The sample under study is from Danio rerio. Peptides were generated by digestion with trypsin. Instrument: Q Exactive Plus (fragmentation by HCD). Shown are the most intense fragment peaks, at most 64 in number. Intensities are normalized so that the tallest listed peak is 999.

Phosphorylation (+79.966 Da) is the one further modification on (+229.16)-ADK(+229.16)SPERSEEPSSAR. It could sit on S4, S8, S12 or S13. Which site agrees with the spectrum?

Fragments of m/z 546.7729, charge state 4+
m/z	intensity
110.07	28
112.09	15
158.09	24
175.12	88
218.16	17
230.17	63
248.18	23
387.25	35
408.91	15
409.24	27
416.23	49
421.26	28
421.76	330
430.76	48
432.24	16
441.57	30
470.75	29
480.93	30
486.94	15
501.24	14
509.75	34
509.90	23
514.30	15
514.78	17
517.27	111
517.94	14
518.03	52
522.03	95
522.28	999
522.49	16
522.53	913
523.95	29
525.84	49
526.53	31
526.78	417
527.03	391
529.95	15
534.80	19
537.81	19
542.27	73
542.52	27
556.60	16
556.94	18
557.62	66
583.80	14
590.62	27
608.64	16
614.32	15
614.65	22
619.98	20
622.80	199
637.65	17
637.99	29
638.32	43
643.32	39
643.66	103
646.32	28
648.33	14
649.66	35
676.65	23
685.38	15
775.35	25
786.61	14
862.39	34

Site: S4. Peptide: (+229.16)-ADK(+229.16)S(+79.97)PERSEEPSSAR. ion(s): y9²⁺ at 509.75, y11²⁺ at 622.80 and y8 at 862.39 | fits: S4 | does not fit: S8. Supporting ion data: y5 at 517.27, y11²⁺ at 622.80 and y8 at 862.39. Fit: S4, not S12. Looking at y5 at 517.27, y11²⁺ at 622.80 and y8 at 862.39, the match is with S4, not with S13.

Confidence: firm
Assignments: y1 at 175.12, y5 at 517.27, y6 at 646.32, y7 at 775.35, y8 at 862.39, y9²⁺ at 509.75, y11²⁺ at 622.80, b2 at 416.23, b3²⁺ at 387.25, b4²⁺ at 470.75, b6²⁺ at 583.80, b7³⁺ at 441.57, b10³⁺ at 556.60, y1-NH3 at 158.09, b4-H3PO4²⁺ at 421.76, b6-H3PO4²⁺ at 534.80, precursor-H3PO4⁴⁺ at 522.28, precursor-H2O⁴⁺ at 542.27, precursor-NH3⁴⁺ at 542.52, immonium R-NH3 at 112.09, whole tag at 230.17, precursor-H3PO4⁴⁺ isotope at 522.53, b10³⁺ isotope at 556.94